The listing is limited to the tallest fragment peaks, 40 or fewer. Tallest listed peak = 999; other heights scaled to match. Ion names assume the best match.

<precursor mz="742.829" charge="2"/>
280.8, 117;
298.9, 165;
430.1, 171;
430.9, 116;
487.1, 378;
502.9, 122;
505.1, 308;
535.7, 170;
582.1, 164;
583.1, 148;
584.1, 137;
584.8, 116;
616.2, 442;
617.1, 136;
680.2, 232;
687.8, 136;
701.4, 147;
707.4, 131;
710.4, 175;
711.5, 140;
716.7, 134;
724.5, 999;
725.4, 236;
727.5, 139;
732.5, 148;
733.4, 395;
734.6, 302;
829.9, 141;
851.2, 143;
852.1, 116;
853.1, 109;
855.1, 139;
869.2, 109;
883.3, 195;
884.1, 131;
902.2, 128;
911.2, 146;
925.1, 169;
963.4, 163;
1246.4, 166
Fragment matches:
- 430.1: y4
- 487.1: y5
- 616.2: y6
- 617.1: y6 M+1
- 733.4: precursor-H2O(2+)
- 851.2: b9-H2O
- 869.2: b9
- 883.3: y9
- 884.1: y9 M+1
What it could be:
1. EADDNGPGIEGPEGK - fairly high, 90%
Backbone bonds with an ion: 4 of 14
From protein: Uncharacterized protein (KP509_07G019100, A0A8T2UCG8)
Protein's organism: Ceratopteris richardii
Neutral mass: 1483.643 Da
Order not shown by the fragments: E1-G6, P7-I9, P12-K15

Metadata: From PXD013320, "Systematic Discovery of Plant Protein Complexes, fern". Derived from Ceratopteris richardii. Sample conditions: run type: fraction series; material: frond extract; extract: native extract, size exclusion chromatography. Protein cleavage by trypsin. The data come from Orbitrap Fusion. The fragment scans are low resolution (about ±0.5 m/z).